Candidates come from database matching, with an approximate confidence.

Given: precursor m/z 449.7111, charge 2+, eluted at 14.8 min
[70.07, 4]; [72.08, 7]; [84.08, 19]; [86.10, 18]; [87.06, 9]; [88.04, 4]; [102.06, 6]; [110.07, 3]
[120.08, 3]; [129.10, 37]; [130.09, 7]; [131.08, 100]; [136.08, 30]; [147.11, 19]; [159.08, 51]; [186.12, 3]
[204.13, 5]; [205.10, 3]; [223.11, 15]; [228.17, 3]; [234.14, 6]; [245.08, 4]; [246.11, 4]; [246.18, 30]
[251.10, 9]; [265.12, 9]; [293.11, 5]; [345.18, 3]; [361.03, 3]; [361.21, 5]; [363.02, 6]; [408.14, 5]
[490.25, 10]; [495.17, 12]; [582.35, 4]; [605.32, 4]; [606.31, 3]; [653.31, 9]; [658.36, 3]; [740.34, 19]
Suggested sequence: SASYEDVK, confident, 99%
Modifications: none; Formula: C38H59N9O16; Calculated mass: 897.4080 Da; Precursor mass error: -0.4 ppm; Share of listed intensity explained: 84%; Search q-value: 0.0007; Order not shown by the fragments: S1-A2
Annotation: 72.08 = imm. V, 84.08 = imm. K-NH3, 88.04 = imm. D, 102.06 = imm. E, 129.10 = y1-H2O, 130.09 = y1-NH3, 131.08 = a2, 136.08 = imm. Y, 147.11 = y1, 159.08 = b2, 223.11 = int. SY-CO, 228.17 = y2-H2O, 245.08 = int. ED, 246.11 = b3, 246.18 = y2, 251.10 = int. SY, 265.12 = int. YE-CO, 293.11 = int. YE, 361.21 = y3, 408.14 = int. YED, 490.25 = y4, 495.17 = int. SYED, 653.31 = y5, 740.34 = y6

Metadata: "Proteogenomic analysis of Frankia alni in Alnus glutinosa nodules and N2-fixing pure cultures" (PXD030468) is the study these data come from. Conditions of this sample: organism: Frankia alni; strain: ACN14a. Proteolysis was carried out with trypsin. The instrument was Q Exactive HF.